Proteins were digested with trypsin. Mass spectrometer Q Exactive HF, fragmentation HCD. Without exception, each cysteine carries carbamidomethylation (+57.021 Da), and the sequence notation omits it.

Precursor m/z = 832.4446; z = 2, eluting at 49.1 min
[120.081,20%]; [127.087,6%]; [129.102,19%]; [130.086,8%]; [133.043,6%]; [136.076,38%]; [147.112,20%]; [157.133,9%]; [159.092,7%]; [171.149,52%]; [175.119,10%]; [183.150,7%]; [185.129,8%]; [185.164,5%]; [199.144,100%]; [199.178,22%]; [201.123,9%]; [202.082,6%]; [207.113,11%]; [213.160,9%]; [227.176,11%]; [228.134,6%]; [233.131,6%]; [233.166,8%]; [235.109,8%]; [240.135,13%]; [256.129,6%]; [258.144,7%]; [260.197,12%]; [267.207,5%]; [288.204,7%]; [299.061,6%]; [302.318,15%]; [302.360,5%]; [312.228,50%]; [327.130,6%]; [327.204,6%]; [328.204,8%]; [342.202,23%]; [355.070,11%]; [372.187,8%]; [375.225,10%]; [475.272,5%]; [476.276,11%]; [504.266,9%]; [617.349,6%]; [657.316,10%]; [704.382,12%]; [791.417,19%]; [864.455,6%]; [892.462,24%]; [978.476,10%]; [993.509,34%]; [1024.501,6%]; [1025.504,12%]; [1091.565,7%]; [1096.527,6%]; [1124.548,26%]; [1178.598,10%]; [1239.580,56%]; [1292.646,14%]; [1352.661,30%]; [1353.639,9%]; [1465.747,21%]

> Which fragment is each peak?
199.144: b2, 1239.580: y11, 171.149: a2, 312.228: b3, 993.509: y9, 1352.661: y12, 1124.548: y10, 892.462: y8, 342.202: internal LLD, 1465.747: y13, 147.112: y1, 791.417: y7, 129.102: y1-H2O, 260.197: y2, 704.382: y6, 227.176: internal LL, 375.225: y3, 213.160: internal VL, 504.266: y4, 201.123: internal SL, 130.086: y1-NH3, 617.349: y5, 185.164: internal VL-CO

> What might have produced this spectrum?
VVLLDMTTSSLEDIK 0.99

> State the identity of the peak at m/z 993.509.
Assignment for m/z 993.509: y9, i.e. the last 9 residues (TTSSLEDIK), charge 1+.

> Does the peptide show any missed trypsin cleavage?
There are none.

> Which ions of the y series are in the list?
y1, y2, y3, y4, y5, y6, y7, y8, y9, y10, y11, y12 and y13.

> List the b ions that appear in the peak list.
b2 and b3.